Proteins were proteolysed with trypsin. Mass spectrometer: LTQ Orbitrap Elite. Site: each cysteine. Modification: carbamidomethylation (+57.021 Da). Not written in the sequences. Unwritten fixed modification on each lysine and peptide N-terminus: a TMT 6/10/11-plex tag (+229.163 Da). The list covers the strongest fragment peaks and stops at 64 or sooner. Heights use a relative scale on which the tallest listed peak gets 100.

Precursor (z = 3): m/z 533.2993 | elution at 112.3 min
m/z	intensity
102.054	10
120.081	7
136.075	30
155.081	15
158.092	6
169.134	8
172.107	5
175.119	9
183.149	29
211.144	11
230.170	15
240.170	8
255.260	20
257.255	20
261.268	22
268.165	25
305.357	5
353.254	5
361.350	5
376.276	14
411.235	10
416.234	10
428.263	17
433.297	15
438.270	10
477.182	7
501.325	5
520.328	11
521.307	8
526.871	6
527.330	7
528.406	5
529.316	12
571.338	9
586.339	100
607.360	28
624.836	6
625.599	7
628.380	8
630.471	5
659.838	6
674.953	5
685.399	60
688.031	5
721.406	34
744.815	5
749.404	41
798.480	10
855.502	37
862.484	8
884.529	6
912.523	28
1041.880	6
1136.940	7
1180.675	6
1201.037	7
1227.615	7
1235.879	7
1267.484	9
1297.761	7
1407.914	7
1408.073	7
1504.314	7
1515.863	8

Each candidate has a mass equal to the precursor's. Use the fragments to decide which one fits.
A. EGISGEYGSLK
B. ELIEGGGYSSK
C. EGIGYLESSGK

The answer is C, EGIGYLESSGK. b and y ions matched to peaks: 3 for A, 1 for B and 9 for C.

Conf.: secure
Matched peaks:
m/z 376.28: y1
m/z 433.30: y2
m/z 520.33: y3
m/z 607.36: y4
m/z 416.23: b2
m/z 529.32: b3
m/z 586.34: b4
m/z 749.40: b5
m/z 862.48: b6
m/z 501.33: a3
m/z 721.41: a5
m/z 102.05: Imm-E
m/z 136.08: Imm-Y
m/z 230.17: tag ion